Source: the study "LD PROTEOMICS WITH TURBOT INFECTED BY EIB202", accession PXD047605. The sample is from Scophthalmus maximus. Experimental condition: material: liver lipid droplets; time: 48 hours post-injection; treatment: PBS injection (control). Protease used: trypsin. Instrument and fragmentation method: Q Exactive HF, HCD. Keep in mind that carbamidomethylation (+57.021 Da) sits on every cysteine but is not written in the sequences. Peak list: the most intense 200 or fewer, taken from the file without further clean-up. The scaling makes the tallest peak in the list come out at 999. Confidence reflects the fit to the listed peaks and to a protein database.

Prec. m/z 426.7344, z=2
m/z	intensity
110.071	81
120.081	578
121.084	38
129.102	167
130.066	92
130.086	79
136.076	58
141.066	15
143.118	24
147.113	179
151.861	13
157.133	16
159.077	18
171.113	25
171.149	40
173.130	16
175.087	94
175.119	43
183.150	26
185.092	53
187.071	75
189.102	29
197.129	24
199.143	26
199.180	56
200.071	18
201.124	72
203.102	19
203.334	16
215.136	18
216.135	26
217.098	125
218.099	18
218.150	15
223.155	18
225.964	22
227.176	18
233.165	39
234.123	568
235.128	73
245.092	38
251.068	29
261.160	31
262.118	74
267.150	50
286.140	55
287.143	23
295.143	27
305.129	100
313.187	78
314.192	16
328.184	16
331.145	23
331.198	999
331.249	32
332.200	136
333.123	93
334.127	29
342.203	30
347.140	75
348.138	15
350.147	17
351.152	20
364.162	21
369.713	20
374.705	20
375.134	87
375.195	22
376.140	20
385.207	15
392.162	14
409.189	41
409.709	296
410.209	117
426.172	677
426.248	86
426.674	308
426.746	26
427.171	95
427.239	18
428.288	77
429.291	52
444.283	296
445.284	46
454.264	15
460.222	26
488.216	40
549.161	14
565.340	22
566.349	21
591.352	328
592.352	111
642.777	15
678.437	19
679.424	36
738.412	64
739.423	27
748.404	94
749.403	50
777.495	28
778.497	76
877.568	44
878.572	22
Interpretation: NFFLPSK (99%)
Elemental formula: C42H61N9O10 | Precursor mass error: +0.1 ppm | Observed mass: 851.454 Da | Stretches of unproven order: P5-S6
Fragment annotation: 147.113 = y_1 | 331.198 = y_3 | 444.283 = y_4 | 591.352 = y_5 | 738.412 = y_6 | 369.713 = y_6 2+ | 262.118 = b_2 | 409.189 = b_3 | 129.102 = y_1-H2O | 130.086 = y_1-NH3 | 216.135 = y_2-H2O | 313.187 = y_3-H2O | 245.092 = b_2-NH3 | 392.162 = b_3-NH3 | 234.123 = a_2 | 185.092 = int. PS | 233.165 = int. FL-CO | 261.160 = int. FL | 267.150 = int. FF-CO | 295.143 = int. FF | 120.081 = imm F | 121.084 = imm F 13C | 235.128 = a_2 13C | 314.192 = y_3-H2O 13C | 332.200 = y_3 13C | 445.284 = y_4 13C | 592.352 = y_5 13C